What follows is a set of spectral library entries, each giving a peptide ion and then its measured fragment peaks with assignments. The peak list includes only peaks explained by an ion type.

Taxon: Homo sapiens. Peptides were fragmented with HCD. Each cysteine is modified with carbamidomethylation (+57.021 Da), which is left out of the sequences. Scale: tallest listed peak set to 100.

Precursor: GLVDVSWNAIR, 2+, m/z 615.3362
- 143.118 | 36 (a2)
- 159.091 | 9 (immonium W)
- 171.113 | 29 (b2)
- 175.119 | 18 (y1)
- 187.108 | 9 (internal-VS)
- 215.102 | 11 (internal-VD)
- 270.181 | 9 (b3)
- 359.240 | 5 (y3)
- 385.209 | 19 (b4)
- 473.285 | 13 (y4)
- 659.363 | 29 (y5)
- 746.394 | 100 (y6)
- 845.462 | 42 (y7)
- 960.489 | 81 (y8)
- 1059.557 | 20 (y9)
Posterior probability: 99%

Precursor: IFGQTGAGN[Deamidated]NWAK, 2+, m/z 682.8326
- 101.071 | 18 (immonium Q)
- 120.081 | 83 (immonium F)
- 129.102 | 9 (y1-H2O)
- 147.112 | 10 (y1)
- 186.087 | 17 (internal-GQ)
- 205.097 | 9 (internal-FG)
- 218.150 | 14 (y2)
- 233.164 | 100 (a2)
- 261.159 | 53 (b2)
- 318.180 | 14 (b3)
- 333.154 | 19 (internal-FGQ)
- 404.228 | 16 (y3)
- 451.212 | 11 (y9-H2O^2)
- 515.237 | 11 (y10-H2O^2)
- 518.270 | 36 (y4)
- 633.299 | 16 (y5)
- 690.318 | 39 (y6)
- 761.359 | 16 (y7)
- 818.375 | 61 (y8)
- 919.424 | 78 (y9)
- 1104.506 | 68 (y11)
Posterior probability: 90%
Other candidates: IFGQTGAGNN[Deamidated]WAK, 5%

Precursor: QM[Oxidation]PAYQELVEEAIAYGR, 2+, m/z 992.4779
- 136.076 | 16 (immonium Y)
- 141.102 | 10 (internal-PA-CO)
- 169.097 | 15 (internal-PA)
- 175.119 | 11 (y1)
- 258.091 | 11 (b2-H2O)
- 259.074 | 19 (b2-NH3)
- 276.101 | 30 (b2)
- 332.160 | 13 (internal-PAY)
- 356.127 | 21 (b3-NH3)
- 371.194 | 10 (internal-QEL)
- 395.202 | 13 (y3)
- 427.164 | 23 (b4-NH3)
- 466.240 | 16 (y4)
- 579.321 | 9 (y5)
- 589.259 | 13 (internal-PAYQE)
- 650.358 | 17 (y6)
- 702.338 | 10 (internal-PAYQEL)
- 779.400 | 18 (y7)
- 847.318 | 11 (b7-NH3)
- 908.447 | 27 (y8)
- 1007.510 | 35 (y9)
- 1120.595 | 39 (y10)
- 1249.637 | 45 (y11)
- 1360.658 | 9 (y12-NH3)
- 1377.699 | 49 (y12)
- 1540.761 | 31 (y13)
- 1708.846 | 100 (y15)
Posterior probability: 99%

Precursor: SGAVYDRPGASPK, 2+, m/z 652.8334
- 117.066 | 7 (a2)
- 129.102 | 15 (y1-H2O)
- 130.086 | 5 (y1-NH3)
- 136.075 | 5 (immonium Y)
- 145.061 | 36 (b2)
- 147.113 | 18 (y1)
- 216.098 | 100 (b3)
- 226.155 | 20 (y2-H2O)
- 244.165 | 89 (y2)
- 287.171 | 23 (a4)
- 315.166 | 18 (b4)
- 331.197 | 17 (y3)
- 356.708 | 5 (y7^2)
- 495.753 | 13 (y9^2)
- 545.287 | 17 (y10^2)
- 556.309 | 16 (y6)
- 580.805 | 13 (y11^2)
- 609.316 | 11 (y12^2)
- 643.827 | 10 (parent-H2O^2)
- 712.409 | 24 (y7)
- 749.356 | 11 (b7)
- 810.411 | 6 (y8-NH3)
- 827.435 | 32 (y8)
- 846.406 | 6 (b8)
- 946.472 | 14 (a10)
- 972.489 | 11 (y9-H2O)
- 973.478 | 11 (y9-NH3)
- 974.468 | 18 (b10)
- 990.499 | 95 (y9)
- 1033.505 | 37 (a11)
- 1043.488 | 12 (b11-H2O)
- 1061.499 | 48 (b11)
- 1089.566 | 30 (y10)
- 1160.604 | 7 (y11)
Posterior probability: 99%

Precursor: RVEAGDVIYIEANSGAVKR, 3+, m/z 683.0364
- 136.076 | 59 (immonium Y)
- 175.120 | 21 (y1)
- 215.140 | 5 (internal-IE-CO)
- 243.134 | 8 (internal-IE)
- 249.160 | 18 (internal-IY-CO)
- 277.156 | 9 (internal-IY)
- 303.215 | 5 (y2)
- 420.735 | 9 (b8^2)
- 502.266 | 10 (b9^2)
- 530.345 | 16 (y5)
- 617.376 | 21 (y6)
- 628.307 | 62 (b6)
- 714.397 | 6 (y7-NH3)
- 727.376 | 77 (b7)
- 731.419 | 34 (y7)
- 785.432 | 10 (y8-NH3)
- 802.456 | 48 (y8)
- 812.463 | 17 (a8)
- 840.460 | 100 (b8)
- 913.493 | 9 (y9-H2O)
- 914.474 | 14 (y9-NH3)
- 931.499 | 60 (y9)
- 975.528 | 12 (a9)
- 1003.523 | 56 (b9)
- 1027.561 | 5 (y10-NH3)
- 1044.583 | 29 (y10)
- 1088.609 | 4 (a10)
- 1116.613 | 6 (b10)
- 1207.652 | 15 (y11)
- 1245.656 | 5 (b11)
Posterior probability: 99%